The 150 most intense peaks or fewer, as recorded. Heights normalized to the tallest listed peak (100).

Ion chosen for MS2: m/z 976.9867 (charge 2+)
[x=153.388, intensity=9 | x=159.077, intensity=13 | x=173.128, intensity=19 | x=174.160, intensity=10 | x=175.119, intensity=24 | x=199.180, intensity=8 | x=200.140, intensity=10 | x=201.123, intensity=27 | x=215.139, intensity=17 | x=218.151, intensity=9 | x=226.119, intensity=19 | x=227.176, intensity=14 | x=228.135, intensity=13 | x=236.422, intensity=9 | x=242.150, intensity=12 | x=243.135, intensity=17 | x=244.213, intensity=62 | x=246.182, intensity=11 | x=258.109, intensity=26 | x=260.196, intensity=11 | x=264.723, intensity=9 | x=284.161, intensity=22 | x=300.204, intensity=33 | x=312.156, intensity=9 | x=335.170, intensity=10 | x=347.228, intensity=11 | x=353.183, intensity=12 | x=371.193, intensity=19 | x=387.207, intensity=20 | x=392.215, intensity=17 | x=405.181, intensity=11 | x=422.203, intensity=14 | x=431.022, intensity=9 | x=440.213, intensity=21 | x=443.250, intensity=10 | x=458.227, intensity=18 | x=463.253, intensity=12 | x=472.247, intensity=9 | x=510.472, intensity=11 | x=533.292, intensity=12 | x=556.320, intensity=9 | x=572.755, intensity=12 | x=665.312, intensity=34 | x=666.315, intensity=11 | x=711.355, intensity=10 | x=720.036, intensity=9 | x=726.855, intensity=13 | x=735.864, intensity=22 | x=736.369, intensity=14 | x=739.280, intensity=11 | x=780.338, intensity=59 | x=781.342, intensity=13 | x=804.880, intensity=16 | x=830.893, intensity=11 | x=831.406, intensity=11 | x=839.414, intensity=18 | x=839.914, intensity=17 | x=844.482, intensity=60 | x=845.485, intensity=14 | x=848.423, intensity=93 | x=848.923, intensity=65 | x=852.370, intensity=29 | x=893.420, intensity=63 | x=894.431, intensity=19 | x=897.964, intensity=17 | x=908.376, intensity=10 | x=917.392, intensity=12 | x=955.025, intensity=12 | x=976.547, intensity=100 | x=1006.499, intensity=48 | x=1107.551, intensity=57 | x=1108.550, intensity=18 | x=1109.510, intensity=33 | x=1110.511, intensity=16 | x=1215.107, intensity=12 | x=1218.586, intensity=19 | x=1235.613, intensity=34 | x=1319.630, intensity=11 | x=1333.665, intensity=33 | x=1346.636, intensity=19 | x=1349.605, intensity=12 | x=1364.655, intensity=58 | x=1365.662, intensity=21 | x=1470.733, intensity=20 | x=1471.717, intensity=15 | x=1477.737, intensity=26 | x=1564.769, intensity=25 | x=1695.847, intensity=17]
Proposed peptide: LSTSSLEQTLLDSDASSAK
Certainty: 99%
Also possible: none close
PTMs: none
Elemental formula: C80H137N21O35
Cleavages seen: 13 of 18
From protein: Trafficking protein particle complex subunit 13 C-terminal domain-containing protein (EHI_002210, C4M823)
Organism: Entamoeba histolytica
Neutral mass: 1951.959 Da
Assignments: 218.151 [y2]; 392.215 [y4]; 463.253 [y5]; 665.312 [y7]; 780.338 [y8]; 893.420 [y9]; 1006.499 [y10]; 1107.551 [y11]; 1235.613 [y12]; 1364.655 [y13]; 1477.737 [y14]; 1564.769 [y15]; 201.123 [b2]; 200.140 [y2-H2O]; 1218.586 [y12-NH3]; 1346.636 [y13-H2O]; 284.161 [b3-H2O]; 371.193 [b4-H2O]; 458.227 [b5-H2O]; 173.128 [a2]; 443.250 [internal TLLD]; 666.315 [y7 iso1]; 781.342 [y8 iso1]; 894.431 [y9 iso1]; 1108.550 [y11 iso1]; 1365.662 [y13 iso1]

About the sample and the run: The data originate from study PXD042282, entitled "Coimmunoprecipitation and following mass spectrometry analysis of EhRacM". Species sampled: Entamoeba histolytica HM-1:IMSS. Conditions of this sample: strain: HM-1:IMSS; material: trophozoites; genotype: HA-EhRacM overexpression; treatment: DSP crosslinking; medium: BIS medium; extract: anti-HA co-immunoprecipitation eluate. Cleavage enzyme: trypsin. Note that the instrument was Orbitrap Fusion Lumos.